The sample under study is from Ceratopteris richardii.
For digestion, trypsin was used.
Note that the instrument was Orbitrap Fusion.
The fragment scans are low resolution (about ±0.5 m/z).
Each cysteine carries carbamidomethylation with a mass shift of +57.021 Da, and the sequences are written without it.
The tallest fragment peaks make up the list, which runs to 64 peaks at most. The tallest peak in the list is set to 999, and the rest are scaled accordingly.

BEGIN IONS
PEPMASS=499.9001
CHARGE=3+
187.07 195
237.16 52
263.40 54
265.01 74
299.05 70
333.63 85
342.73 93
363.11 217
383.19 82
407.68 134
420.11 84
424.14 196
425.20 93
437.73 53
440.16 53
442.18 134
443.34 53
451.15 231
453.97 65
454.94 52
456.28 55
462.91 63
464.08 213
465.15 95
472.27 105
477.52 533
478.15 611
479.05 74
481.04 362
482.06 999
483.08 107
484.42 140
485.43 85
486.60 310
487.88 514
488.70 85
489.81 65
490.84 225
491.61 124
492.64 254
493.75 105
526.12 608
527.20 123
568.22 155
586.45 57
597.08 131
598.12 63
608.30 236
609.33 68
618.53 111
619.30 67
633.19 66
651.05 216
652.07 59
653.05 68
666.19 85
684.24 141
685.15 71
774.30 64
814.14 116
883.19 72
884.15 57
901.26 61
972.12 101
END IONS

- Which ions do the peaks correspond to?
  363.11  y3
526.12  y4
597.08  y5
299.05  y5^2+
684.24  y6
342.73  y6^2+
424.14  y7^2+
481.04  y8^2+
265.01  b2
651.05  b6
814.14  b7
407.68  b7^2+
901.26  b8
451.15  b8^2+
972.12  b9
486.60  b9^2+
568.22  b10^2+
618.53  b11^2+
333.63  y6-H2O^2+
608.30  y11-H2O^2+
633.19  b6-H2O
883.19  b8-H2O
442.18  b8-H2O^2+
477.52  b9-H2O^2+
527.20  y4 M+1
598.12  y5 M+1
652.07  b6 M+1
685.15  y6 M+1

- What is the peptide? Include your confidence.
  YTDGTIYSAYTSR
Confidence: 0.99

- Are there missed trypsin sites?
  Zero missed sites.

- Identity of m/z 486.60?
  At m/z 486.60 the ion is b9^2+, which denotes the first 9 residues (YTDGTIYSA), charge 2+.

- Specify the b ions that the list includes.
  b2, b6, b7, b8, b9, b10 and b11.